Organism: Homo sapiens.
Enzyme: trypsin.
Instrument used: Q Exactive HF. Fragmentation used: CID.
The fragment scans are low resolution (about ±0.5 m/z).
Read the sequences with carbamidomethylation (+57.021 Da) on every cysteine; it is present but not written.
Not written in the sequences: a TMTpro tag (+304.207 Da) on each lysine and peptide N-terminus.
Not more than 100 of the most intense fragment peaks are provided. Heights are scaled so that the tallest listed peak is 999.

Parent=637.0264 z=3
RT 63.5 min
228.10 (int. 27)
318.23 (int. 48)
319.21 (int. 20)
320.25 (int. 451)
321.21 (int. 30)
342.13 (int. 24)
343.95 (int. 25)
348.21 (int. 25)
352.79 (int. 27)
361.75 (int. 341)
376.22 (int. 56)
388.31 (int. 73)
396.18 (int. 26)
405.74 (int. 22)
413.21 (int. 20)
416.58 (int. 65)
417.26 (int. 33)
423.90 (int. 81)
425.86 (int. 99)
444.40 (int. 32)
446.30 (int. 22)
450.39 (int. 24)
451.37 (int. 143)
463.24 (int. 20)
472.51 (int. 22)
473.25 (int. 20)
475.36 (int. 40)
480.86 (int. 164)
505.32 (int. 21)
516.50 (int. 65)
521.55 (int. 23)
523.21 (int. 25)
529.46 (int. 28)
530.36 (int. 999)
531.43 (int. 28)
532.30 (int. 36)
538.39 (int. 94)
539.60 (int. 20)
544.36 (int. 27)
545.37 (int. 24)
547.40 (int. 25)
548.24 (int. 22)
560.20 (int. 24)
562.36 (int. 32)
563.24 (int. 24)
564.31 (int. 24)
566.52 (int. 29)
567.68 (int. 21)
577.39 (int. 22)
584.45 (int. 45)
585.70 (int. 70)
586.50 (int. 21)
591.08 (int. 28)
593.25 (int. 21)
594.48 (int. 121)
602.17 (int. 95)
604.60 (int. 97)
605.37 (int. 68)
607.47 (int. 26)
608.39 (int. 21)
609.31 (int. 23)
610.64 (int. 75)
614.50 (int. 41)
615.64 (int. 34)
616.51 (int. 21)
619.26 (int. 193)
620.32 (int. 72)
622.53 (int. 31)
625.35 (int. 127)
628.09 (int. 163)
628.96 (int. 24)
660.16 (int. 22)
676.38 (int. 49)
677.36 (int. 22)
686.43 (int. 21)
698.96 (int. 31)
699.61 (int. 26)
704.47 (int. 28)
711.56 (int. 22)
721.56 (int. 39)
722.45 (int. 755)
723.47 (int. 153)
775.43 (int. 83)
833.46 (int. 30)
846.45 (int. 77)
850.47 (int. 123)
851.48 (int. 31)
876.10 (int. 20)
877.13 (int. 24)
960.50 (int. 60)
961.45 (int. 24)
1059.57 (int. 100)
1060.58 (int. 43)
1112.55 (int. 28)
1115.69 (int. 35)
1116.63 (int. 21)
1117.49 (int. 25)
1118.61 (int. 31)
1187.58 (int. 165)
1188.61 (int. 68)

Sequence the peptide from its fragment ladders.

At charge 3+, a precursor m/z of 637.0264 gives a neutral mass of 1908.057 Da.

For the y series, read from the C-terminus and start from water plus a proton (19.018):
y1 451.37: +432.35 = K(+304.21)
y2 538.39: +87.02 = S
y3 625.35: +86.96 = S
y4 722.45: +97.10 = P
y5 850.47: +128.02 = Q
Last y ion to whole peptide (MH+): 1058.59 = a gap that this step does not resolve

b ladder (N-terminus first), start = proton (1.007):
b2 547.40: +546.39 = tentatively E + L/I, or N + Q, after taking off the terminal +304.21, order unknown
b3 676.38: +128.98 = E
b4 775.43: +99.05 = V
b5 846.45: +71.02 = A
b6 960.50: +114.05 = N
b7 1059.57: +99.07 = V
b8 1187.58: +128.01 = Q

That gives [gap 546.39]EVANVQPSSK; these steps do not settle the rest.

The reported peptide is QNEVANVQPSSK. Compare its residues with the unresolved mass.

The gap of 546.39 is [TMTpro]-QN, calculated 546.309.
Total: 1908.056 Da calculated, 1908.057 Da from the precursor.

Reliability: 99%
Annotation: y4^2+ at 361.75, b5^2+ at 423.90, y5^2+ at 425.86, y1 at 451.37, b6^2+ at 480.86, b7^2+ at 530.36, y7^2+ at 532.30, y2 at 538.39, b2 at 547.40, b8^2+ at 594.48, y3 at 625.35, b3 at 676.38, y4-H2O at 704.47, y4 at 722.45, y4 iso1 at 723.47, b4 at 775.43, b5 at 846.45, y5 at 850.47, y5 iso1 at 851.48, b6 at 960.50, b6 iso1 at 961.45, b7 at 1059.57, b7 iso1 at 1060.58, b8 at 1187.58, b8 iso1 at 1188.61